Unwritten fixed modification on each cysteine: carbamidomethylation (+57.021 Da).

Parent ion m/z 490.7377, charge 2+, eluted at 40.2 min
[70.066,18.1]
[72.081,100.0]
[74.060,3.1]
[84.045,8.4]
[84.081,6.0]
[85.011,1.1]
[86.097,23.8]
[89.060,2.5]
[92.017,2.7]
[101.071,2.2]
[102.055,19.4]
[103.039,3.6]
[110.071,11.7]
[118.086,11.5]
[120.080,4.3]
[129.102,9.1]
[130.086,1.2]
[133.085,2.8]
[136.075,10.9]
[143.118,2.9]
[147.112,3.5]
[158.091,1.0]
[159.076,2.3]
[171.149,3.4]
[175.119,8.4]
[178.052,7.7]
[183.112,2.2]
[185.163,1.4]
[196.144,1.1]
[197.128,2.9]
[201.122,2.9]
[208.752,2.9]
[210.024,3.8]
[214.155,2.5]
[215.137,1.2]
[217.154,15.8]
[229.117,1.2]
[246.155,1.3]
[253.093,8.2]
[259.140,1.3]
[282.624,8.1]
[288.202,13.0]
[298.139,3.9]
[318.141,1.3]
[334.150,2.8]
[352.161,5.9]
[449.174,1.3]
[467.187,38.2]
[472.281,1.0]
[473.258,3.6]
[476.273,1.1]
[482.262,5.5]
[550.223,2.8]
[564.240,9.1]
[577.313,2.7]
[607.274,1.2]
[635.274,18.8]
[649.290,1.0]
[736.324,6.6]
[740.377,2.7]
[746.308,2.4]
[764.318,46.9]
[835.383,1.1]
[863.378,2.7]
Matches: {"HDVDPAEVV": 0.99}
Modified residues: none; Calculated monoisotopic mass: 979.4611 Da; Precursor error: -0.2 ppm; Share of listed intensity explained: 69%; Bond coverage: 7 of 8; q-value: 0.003; Measured neutral mass: 979.461 Da; Order not fixed by the main ion series: H1-D2
Identified fragments: 70.066 is immonium P; 72.081 is immonium V; 84.045 is immonium E-18; 102.055 is immonium E; 110.071 is immonium H; 118.086 is y1; 201.122 is internal EV-28; 217.154 is y2; 229.117 is internal EV; 253.093 is b2; 282.624 is b5(2+); 298.139 is internal PAE; 318.141 is b6(2+); 334.150 is b3-18; 352.161 is b3; 449.174 is b4-18; 467.187 is b4; 564.240 is b5; 635.274 is b6; 736.324 is a7; 746.308 is b7-18; 764.318 is b7; 863.378 is b8

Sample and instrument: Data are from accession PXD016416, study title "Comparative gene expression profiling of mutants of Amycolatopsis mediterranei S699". Species: Amycolatopsis mediterranei S699. Conditions of this sample: material: cells. Proteins were proteolysed with trypsin. The measurements were made on Q Exactive.